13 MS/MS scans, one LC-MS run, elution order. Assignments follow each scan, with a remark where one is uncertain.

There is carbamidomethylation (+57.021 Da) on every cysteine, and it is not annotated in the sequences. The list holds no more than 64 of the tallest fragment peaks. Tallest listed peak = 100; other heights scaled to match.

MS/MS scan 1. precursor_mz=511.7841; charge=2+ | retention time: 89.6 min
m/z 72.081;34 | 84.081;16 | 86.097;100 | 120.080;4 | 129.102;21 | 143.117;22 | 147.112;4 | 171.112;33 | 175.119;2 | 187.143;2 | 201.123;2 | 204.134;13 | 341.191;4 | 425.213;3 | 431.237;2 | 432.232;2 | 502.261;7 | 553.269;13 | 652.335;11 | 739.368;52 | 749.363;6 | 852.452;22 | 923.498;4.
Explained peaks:
- 72.081: imm. V
- 86.097: imm. L/I
- 143.117: a2
- 171.112: b2
- 175.119: y1
- 201.123: internal IS
- 425.213: y3
- 553.269: y4
- 652.335: y5
- 739.368: y6
- 852.452: y7
- 923.498: y8
Suggested sequence: VAISVQSYR, 0.99
Precursor error: -2.0 ppm
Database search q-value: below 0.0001
Observed mass: 1021.554 Da
Order taken from the database: S7-Y8

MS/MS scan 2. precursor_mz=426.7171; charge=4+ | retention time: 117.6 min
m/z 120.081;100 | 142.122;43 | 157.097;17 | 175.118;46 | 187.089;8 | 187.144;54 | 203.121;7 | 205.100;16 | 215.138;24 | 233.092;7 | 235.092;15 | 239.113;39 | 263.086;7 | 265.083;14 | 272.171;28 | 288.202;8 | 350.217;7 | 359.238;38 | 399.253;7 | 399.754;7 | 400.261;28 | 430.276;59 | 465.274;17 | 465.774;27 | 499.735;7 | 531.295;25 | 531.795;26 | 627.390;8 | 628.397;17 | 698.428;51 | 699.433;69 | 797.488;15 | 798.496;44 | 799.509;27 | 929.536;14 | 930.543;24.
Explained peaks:
- 120.081: imm. F
- 175.118: y1
- 239.113: b2
- 288.202: y2
- 359.238: y3
- 430.276: y4
- 499.735: b8++
Suggested sequence: HTPERFETFEAAIR, 0.90
Precursor error: -2.0 ppm
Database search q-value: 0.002
Observed mass: 1702.839 Da
Order taken from the database: H1-T2, P3-T8, F9-E10

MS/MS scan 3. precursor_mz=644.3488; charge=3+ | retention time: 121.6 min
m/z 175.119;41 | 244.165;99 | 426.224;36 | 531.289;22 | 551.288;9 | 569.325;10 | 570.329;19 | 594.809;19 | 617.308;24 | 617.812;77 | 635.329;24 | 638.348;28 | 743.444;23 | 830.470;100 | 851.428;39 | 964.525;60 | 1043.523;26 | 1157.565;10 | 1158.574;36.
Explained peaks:
- 175.119: y1
- 426.224: b7++
- 531.289: y5
- 551.288: b9++
- 594.809: b10++
- 635.329: b11-H2O++
- 638.348: p-H2O+++
- 743.444: y7
- 830.470: y8
- 851.428: b7
- 964.525: b8
Suggested sequence: TRDHVLELHSVLLGGER, 0.90
Precursor error: -7.2 ppm
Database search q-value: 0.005
Observed mass: 1930.025 Da
Order taken from the database: T1-E7, V11-L12, L13-E16

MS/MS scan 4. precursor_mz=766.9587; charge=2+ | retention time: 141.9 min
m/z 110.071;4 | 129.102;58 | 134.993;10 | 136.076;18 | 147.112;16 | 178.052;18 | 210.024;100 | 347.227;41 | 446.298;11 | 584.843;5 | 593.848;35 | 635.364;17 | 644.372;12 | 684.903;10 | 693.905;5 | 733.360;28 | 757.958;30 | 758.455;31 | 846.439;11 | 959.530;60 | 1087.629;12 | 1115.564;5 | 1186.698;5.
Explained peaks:
- 129.102: y1-H2O
- 136.076: imm. Y
- 147.112: y1
- 347.227: y3
- 446.298: y4
- 584.843: b11-H2O++
- 593.848: b11++
- 635.364: b12-H2O++
- 644.372: b12++
- 684.903: b13-H2O++
- 693.905: b13++
- 733.360: b7
- 757.958: p-H2O++
- 758.455: p-NH3++
- 846.439: b8
- 959.530: b9
- 1087.629: b10
- 1186.698: b11
Suggested sequence: RYAGIGDIIKVTVK, 0.99
Precursor error: -3.8 ppm
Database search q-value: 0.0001
Observed mass: 1531.903 Da
Order taken from the database: R1-D7

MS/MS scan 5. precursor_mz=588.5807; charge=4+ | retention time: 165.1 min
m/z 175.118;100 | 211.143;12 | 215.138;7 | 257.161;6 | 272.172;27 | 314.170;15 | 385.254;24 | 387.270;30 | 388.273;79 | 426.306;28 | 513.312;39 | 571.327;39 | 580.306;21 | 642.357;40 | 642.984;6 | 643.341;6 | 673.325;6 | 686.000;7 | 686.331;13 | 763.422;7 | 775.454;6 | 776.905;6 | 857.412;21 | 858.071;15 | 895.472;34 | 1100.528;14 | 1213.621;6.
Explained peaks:
- 175.118: y1
- 211.143: internal LP
- 257.161: y4++
- 272.172: y2
- 314.170: internal LAE
- 385.254: y3
- 426.306: b4
- 513.312: y4
- 642.357: y5
- 763.422: b13++
- 776.905: y13++
Suggested sequence: ALKLPLYTQRPEDLAEQLPR, 0.90
Precursor error: -3.1 ppm
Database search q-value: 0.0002
Observed mass: 2350.294 Da
Order taken from the database: A1-L4, P5-Y7, T8-D13, L14-A15

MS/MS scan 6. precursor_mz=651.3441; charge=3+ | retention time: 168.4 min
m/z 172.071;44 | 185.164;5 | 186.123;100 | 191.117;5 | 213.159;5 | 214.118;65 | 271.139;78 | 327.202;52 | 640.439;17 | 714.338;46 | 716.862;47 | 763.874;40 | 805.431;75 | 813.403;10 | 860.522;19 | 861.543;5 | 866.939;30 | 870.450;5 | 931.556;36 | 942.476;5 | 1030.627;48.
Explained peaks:
- 185.164: internal VL-CO
- 186.123: a2
- 213.159: internal VL
- 214.118: b2
- 327.202: b3
- 714.338: y12++
- 763.874: y13++
- 805.431: y6
- 813.403: y14++
- 942.476: y7
Suggested sequence: NVLVVGQGNEHPWLFSR, 0.90
Precursor error: +2.1 ppm
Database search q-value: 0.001
Observed mass: 1951.010 Da
Order taken from the database: N1-V2, G6-E10, P12-R17
Likely interfering peptide: NGVVAGYPLIGLK (2+, m/z 650.88): b2 172.071, b3 271.139, y6 640.439, y8 860.522, y9 931.556, y10 1030.627

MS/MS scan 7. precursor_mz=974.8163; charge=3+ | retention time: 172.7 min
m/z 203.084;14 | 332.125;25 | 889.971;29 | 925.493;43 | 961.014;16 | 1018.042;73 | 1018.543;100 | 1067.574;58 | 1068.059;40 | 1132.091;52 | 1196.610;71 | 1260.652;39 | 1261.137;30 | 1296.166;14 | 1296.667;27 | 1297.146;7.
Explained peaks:
- 203.084: b2
- 332.125: b3
- 889.971: y16++
- 925.493: y17++
- 961.014: y18++
- 1018.042: y19++
- 1018.543: y19++ M+1
- 1067.574: y20++
- 1132.091: y21++
- 1196.610: y22++
- 1260.652: y23++
- 1296.166: y24++
- 1296.667: y24++ M+1
Suggested sequence: MAEAQEEVNAAGFYQRPIAETSAVLAR, 0.90
Precursor error: -2.4 ppm
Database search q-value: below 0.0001
Observed mass: 2921.427 Da
Order taken from the database: M1-A2, G12-R27

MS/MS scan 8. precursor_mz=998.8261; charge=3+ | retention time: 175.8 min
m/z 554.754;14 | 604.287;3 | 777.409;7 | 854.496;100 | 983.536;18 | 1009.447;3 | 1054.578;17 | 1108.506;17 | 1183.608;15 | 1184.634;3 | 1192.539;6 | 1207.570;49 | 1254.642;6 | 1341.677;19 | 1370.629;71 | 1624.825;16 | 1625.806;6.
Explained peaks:
- 554.754: b9++
- 604.287: b10++
- 854.496: y8
- 983.536: y9
- 1009.447: b8
- 1054.578: y10
- 1108.506: b9
- 1183.608: y11
- 1207.570: b10
- 1254.642: y12
- 1341.677: y13
- 1370.629: b11
- 1624.825: y16
Suggested sequence: EFGRDQFEVVYPSVSAEAEPPVTVVDK, 0.90
Precursor error: -3.1 ppm
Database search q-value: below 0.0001
Observed mass: 2993.456 Da
Order taken from the database: E1-E8, P12-V14, P20-K27

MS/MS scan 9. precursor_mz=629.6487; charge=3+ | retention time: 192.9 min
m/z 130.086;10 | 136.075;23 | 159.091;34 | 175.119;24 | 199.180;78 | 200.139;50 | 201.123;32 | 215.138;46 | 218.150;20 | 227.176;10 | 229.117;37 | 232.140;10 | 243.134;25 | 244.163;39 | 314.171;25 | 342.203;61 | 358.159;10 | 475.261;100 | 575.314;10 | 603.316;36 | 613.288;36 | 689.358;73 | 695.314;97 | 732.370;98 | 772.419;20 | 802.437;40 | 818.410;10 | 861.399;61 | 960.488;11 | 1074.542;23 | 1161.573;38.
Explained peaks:
- 175.119: y1
- 215.138: a2
- 232.140: y2
- 243.134: b2
- 342.203: internal LID
- 358.159: b3
- 475.261: y5
- 603.316: y6
- 732.370: y7
- 861.399: y8
- 960.488: y9
Suggested sequence: EIDVLIDEVEEQGSVGR, 0.99
Precursor error: -1.4 ppm
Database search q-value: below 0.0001
Observed mass: 1885.924 Da
Order taken from the database: E1-I2, V4-E8, G13-V15

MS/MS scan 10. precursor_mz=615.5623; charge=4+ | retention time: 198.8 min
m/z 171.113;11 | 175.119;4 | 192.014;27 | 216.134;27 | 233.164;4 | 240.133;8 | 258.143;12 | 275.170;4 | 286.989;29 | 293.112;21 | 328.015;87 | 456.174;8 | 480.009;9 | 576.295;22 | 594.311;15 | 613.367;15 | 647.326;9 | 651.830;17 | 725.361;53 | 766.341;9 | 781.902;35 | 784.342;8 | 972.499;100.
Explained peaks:
- 171.113: b2
- 216.134: internal SK
- 240.133: b3-H2O
- 258.143: b3
- 275.170: y2
- 293.112: internal YE
- 456.174: internal YEY
- 576.295: y5
- 594.311: y11++
- 647.326: y6
- 651.830: y12++
- 725.361: y13++
- 766.341: b7-H2O
- 781.902: y14++
- 784.342: b7
- 972.499: y9
Suggested sequence: GLSAYEYILFDSKPDIATAEQK, 0.99
Precursor error: -2.7 ppm
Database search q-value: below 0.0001
Observed mass: 2458.220 Da
Order taken from the database: G1-L2, A4-Y7, S12-K13, P14-I16, T18-E20, Q21-K22

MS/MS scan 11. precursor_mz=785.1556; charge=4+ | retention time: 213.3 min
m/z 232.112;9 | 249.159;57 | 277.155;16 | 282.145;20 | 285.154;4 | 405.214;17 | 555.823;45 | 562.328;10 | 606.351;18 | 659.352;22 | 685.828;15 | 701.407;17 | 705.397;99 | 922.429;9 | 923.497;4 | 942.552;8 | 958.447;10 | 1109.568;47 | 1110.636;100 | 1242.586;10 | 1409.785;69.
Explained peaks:
- 249.159: a2
- 277.155: b2
- 405.214: b3
- 555.823: y9++
- 606.351: y10++
- 685.828: b11++
- 701.407: y5
- 705.397: y12++
- 942.552: y7
- 1110.636: y9
- 1242.586: b10
- 1409.785: y12
Suggested sequence: YLQLCAEHNIQVCVPTTPAQIYHLLR, 0.90
Precursor error: -0.6 ppm
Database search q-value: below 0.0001
Observed mass: 3136.593 Da
Order taken from the database: Y1-L2, L4-I10, V12-V14, P15-T16, P18-A19, Q20-I21, Y22-R26

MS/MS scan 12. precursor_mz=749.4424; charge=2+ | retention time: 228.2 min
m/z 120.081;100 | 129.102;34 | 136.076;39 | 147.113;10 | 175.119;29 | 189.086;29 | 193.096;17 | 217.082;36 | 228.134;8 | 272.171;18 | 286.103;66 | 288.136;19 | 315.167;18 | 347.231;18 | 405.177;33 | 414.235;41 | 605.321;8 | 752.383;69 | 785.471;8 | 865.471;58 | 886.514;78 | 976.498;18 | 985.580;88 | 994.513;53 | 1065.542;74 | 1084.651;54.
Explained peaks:
- 175.119: y1
- 228.134: internal GGL
- 272.171: y2
- 315.167: internal SGGL
- 414.235: b5
- 785.471: y6
- 886.514: y7
- 985.580: y8
- 1084.651: y9
Suggested sequence: VSGGLVVTWLTLPR, 0.45; or VSGGLVVTWITLPR, 0.45
Observed mass: 1496.870 Da

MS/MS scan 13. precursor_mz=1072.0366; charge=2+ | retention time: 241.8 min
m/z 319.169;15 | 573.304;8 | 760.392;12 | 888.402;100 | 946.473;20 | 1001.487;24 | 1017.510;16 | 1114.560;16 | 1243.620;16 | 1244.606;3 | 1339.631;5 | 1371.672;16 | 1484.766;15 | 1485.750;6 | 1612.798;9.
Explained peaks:
- 319.169: y3
- 888.402: y8
- 1001.487: y9
- 1114.560: y10
- 1243.620: y11
- 1371.672: y12
- 1484.766: y13
- 1612.798: y15
Suggested sequence: VLSACGALQELLPELDDGSR, 0.90
Precursor error: -1.9 ppm
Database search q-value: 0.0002
Observed mass: 2142.059 Da
Order taken from the database: V1-C5, G6-A7, P13-D17, G18-R20

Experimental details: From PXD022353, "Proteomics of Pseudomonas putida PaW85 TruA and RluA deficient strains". Sample species: Pseudomonas putida KT2440. Conditions of this sample: strain: PaW85 (KT2440 isogenic); material: whole cells; genotype: rluA deletion; medium: M9 glucose + casamino acids; time: mid-log phase. Protease used: trypsin. These spectra were measured on LTQ Orbitrap XL.